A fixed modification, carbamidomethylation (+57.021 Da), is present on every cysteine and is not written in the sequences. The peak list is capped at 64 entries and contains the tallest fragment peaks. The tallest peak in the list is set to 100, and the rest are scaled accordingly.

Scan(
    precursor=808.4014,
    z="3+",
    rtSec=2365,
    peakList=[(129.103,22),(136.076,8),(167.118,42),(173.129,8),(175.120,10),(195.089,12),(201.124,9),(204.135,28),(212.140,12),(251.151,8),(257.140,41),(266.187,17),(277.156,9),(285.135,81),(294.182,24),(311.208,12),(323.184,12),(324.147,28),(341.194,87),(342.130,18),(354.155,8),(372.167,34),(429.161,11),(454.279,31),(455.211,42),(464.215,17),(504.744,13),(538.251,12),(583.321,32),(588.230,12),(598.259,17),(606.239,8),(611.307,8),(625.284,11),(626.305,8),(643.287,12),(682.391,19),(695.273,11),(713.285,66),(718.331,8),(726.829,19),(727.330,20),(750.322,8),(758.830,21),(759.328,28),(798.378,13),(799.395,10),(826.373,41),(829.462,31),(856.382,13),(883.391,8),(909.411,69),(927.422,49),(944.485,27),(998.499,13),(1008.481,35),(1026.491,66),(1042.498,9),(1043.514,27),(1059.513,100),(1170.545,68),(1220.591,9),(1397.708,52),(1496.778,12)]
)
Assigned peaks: {"y2+ +GK": 204.135, "y3+ +H": 341.194, "y4+ +I": 454.279, "y5+ +E": 583.321, "y6+ +V": 682.391, "y7+ +F": 829.462, "y8+ +D": 944.485, "y9+ +D": 1059.513, "y10+ +Q[-17.0265]": 1170.545, "y12+ +KV": 1397.708, "y13+ +V": 1496.778, "b2+ +HF": 285.135, "b3+ +S": 372.167, "b5+ +PE": 598.259, "b6+ +D": 713.285, "b7+ +L": 826.373, "b8+ +T": 927.422, "b8++": 464.215, "b9+ +V": 1026.491, "y1-H2O+": 129.103, "y3-H2O+": 323.184, "y11-H2O++": 626.305, "b3-H2O+": 354.155, "b6-H2O+": 695.273, "b8-H2O+": 909.411, "b8-H2O++": 455.211, "b9-H2O+": 1008.481, "b9-H2O++": 504.744, "a2+": 257.140, "a7+": 798.378, "a9+": 998.499, "TV-CO internal": 173.129, "HG internal": 195.089, "TV internal": 201.124, "IH internal": 251.151, "PED internal": 342.130, "SPED internal": 429.161}
Rank 1: HFSPEDLTVKVQ[-17.0265]DDFVEIHGK
Reliability: 75%
Close rivals: something else, probability 25%

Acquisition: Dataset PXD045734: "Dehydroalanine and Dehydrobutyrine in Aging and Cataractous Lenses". Species: Homo sapiens. Lens regions homogenized and split into water-soluble, urea-soluble and urea-insoluble fractions; reduced, alkylated, trypsin-digested, STAGE-tip cleaned; nanoLC C18 90-min gradient, Q Exactive Plus, data-dependent HCD MS/MS. The protease here was trypsin. Precursor fragmentation: HCD.